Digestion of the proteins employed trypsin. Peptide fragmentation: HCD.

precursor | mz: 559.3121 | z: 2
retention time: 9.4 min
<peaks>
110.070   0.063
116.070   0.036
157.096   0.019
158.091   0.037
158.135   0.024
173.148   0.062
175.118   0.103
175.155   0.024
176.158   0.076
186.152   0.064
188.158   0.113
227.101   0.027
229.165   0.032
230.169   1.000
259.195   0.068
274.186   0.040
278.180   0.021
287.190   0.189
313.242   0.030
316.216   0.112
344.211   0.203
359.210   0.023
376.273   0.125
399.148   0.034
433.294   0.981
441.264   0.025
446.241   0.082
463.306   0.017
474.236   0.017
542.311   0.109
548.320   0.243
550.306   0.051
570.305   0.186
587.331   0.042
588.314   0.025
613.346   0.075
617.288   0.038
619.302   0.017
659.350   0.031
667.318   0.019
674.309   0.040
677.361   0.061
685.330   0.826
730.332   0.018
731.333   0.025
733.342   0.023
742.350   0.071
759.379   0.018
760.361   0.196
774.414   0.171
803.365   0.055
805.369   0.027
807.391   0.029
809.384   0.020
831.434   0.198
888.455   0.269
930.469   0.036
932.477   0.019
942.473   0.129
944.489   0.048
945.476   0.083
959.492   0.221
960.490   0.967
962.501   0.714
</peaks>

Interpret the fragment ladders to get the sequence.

Since the precursor at m/z 559.3121 has charge 2+, its neutral mass is 1116.610 Da.

y-ion ladder, read starting at the C-terminus, from H2O plus a proton (19.018):
y1 376.273: +357.255 = K(+229.16)
y2 433.294: +57.021 = G
y3 548.320: +115.026 = D
y4 677.361: +129.041 = E
y5 774.414: +97.053 = P
y6 831.434: +57.020 = G
From the last y ion up to MH+: 286.18 = G with the terminal +229.16

b series, N-terminal end first, starting from the mass of a proton (1.007):
b1 287.190: +286.183 = G with the terminal +229.16
b2 344.211: +57.021 = G
b3 441.264: +97.053 = P
b4 570.305: +129.041 = E
b5 685.330: +115.025 = D
b6 742.350: +57.020 = G
From the last b ion to the whole peptide (MH+ - H2O): 357.26 = K(+229.16)

Match = (tmt)-GGPEDGK(tmt), mass (calc.) = 1116.618 Da.

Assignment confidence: 0.99
Labelled peaks: 230.169 is intact tag, 433.294 is y2, 685.330 is b5, 548.320 is y3, 344.211 is b2, 831.434 is y6, 287.190 is b1, 570.305 is b4, 774.414 is y5, 376.273 is y1, 316.216 is a2, 542.311 is a4, 742.350 is b6, 259.195 is a1, 677.361 is y4, 550.306 is p-H2O²⁺, 399.148 is int. GPED, 659.350 is y4-H2O, 227.101 is int. PE, 441.264 is b3, 667.318 is b5-H2O